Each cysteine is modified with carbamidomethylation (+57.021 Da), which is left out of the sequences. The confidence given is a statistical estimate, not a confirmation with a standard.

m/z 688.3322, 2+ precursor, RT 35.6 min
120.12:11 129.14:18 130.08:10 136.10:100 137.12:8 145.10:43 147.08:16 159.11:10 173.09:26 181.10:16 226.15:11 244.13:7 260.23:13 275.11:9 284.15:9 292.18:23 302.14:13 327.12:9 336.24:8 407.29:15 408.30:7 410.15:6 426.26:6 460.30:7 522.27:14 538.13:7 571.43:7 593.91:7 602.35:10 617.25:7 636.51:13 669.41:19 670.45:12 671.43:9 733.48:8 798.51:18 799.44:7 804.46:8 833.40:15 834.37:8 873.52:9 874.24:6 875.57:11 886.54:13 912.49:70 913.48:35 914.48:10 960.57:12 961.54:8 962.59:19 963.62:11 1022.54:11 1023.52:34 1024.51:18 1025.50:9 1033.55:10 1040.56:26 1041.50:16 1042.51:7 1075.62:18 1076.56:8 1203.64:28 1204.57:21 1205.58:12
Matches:
- TAYQNEFDFLK	near certain
Modified residues: none; Theoretical neutral mass: 1374.6456 Da; Mass error: +3.1 ppm; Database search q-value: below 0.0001; Protein's organism: Nitrosopumilus maritimus; Precursor neutral mass: 1374.650 Da
Peak assignments: 136.10 = immonium Y, 912.49 = y7, 145.10 = a2, 913.48 = y7 iso1, 1023.52 = y8-NH3, 1203.64 = y9, 173.09 = b2, 1040.56 = y8, 1204.57 = y9 iso1, 669.41 = y5, 798.51 = y6, 129.14 = y1-H2O, 1024.51 = y8-NH3 iso1, 1041.50 = y8 iso1, 147.08 = y1, 407.29 = y3, 522.27 = y4, 260.23 = y2, 1022.54 = y8-H2O, 120.12 = immonium F, 602.35 = y9²⁺, 336.24 = b3, 799.44 = y6 iso1

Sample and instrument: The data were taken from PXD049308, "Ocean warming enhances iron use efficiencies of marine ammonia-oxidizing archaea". The sample was obtained from Nitrosopumilus maritimus SCM1. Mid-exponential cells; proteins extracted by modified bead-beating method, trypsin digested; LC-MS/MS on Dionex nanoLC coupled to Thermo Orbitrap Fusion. Protein digestion was performed with trypsin. Instrument used: Orbitrap Fusion. Low-resolution MS/MS; allow 0.5 m/z on fragment masses.